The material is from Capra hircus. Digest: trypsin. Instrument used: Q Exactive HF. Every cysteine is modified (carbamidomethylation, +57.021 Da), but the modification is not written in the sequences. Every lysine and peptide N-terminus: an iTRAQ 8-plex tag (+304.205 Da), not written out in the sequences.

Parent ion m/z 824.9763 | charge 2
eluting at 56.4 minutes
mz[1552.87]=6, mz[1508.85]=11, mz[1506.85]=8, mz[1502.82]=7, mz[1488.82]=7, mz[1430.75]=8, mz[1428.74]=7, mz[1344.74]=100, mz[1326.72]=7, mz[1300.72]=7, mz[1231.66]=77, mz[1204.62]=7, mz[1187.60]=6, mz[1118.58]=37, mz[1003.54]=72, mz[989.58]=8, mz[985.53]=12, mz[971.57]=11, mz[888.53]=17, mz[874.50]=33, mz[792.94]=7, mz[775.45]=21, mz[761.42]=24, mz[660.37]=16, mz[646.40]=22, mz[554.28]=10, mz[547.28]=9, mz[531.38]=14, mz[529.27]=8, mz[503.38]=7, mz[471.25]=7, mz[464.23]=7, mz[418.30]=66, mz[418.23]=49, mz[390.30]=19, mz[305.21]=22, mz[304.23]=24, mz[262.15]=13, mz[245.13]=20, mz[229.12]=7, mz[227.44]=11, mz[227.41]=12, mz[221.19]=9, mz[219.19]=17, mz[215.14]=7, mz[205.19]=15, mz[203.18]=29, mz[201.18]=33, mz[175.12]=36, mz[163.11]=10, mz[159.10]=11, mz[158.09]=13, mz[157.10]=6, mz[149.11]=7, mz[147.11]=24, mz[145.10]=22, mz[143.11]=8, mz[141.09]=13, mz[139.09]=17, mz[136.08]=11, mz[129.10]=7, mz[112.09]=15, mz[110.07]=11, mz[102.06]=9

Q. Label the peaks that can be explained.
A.
102.06  Imm-E
112.09  Imm-R-NH3
129.10  int. GV-CO
157.10  int. GV
158.09  y1-NH3
175.12  y1
215.14  int. LT
229.12  int. LD
245.13  y2-NH3
262.15  y2
305.21  tag ion
390.30  a1
418.30  b1
471.25  int. LDEL
503.38  a2
529.27  y5-H2O
531.38  b2
547.28  y5
646.40  b3
660.37  y6
761.42  y7
775.45  b4
874.50  y8
888.53  b5
971.57  b6-H2O
985.53  y9-H2O
989.58  b6
1003.54  y9
1118.58  y10
1231.66  y11

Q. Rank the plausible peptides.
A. LLDELTLEGVSR
Match probability: 0.99

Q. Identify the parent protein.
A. NAD-dependent protein deacetylase sirtuin-2 (A0A8C2XWP1), residues 143 to 154 (shared; other genes: 3).

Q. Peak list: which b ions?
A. b1, b2, b3, b4, b5 and b6.

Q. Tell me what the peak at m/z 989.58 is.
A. At m/z 989.58 the ion is b6, which denotes the first 6 residues (LLDELT), charge 1+.

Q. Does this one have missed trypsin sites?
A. No site was missed.